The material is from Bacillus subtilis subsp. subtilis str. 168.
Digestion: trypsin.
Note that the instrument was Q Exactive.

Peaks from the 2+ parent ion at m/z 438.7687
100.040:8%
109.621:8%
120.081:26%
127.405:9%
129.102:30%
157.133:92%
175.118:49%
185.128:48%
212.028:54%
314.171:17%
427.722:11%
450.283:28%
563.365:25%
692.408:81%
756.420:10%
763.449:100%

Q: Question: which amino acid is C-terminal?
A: Arginine, symbol R.

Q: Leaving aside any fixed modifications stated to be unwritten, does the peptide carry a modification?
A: No reportable modification.

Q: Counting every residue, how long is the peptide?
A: 7 residues long.

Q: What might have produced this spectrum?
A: IAEIFKR [near certain, 99%]

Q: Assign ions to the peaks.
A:
imm. F: 120.081
a2: 157.133
y1: 175.118
b2: 185.128
b3: 314.171
y3: 450.283
y4: 563.365
y5: 692.408
y6: 763.449